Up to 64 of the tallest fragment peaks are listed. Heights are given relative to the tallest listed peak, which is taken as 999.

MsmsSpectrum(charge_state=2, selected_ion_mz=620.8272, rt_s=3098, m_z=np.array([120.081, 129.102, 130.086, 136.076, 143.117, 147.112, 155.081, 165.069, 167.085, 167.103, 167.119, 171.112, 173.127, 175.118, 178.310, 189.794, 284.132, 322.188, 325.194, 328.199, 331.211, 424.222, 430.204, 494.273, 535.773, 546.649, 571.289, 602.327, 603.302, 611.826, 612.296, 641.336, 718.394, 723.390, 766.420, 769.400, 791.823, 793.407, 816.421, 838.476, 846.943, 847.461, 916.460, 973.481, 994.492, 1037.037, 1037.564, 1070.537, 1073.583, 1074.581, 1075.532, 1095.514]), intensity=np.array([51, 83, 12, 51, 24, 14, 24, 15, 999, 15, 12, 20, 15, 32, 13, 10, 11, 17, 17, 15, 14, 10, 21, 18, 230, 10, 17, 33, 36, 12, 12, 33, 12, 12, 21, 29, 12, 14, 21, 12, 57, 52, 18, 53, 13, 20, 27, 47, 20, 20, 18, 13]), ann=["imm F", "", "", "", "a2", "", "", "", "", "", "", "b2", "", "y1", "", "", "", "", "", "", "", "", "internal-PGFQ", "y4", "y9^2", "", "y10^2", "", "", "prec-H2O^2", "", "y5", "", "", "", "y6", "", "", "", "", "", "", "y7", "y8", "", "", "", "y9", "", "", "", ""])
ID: VAPGFQFFATR
Match confidence: near certain
Mods: none
Formula: C60H85N15O14
Monoisotopic mass: 1239.6400 Da
Mass error: -0.2 ppm
Backbone bonds with an ion: 8 of 10
Protein: Midasin (MDN1, Q9NU22)
Neutral mass: 1239.640 Da
Stretches of unproven order: F8-T10

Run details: Sampled organism(s): Homo sapiens. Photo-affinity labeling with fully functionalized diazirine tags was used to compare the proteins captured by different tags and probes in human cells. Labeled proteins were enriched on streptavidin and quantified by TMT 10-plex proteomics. Click to biotin-azide, streptavidin enrichment, on-bead trypsin digestion, TMT10 labeling, high-pH fractionation, nanoLC on Orbitrap Fusion Lumos with MS3 quantification. The sample was digested using trypsin. The peptide ions were fragmented by HCD; the mass spectrometer was Orbitrap Fusion Lumos.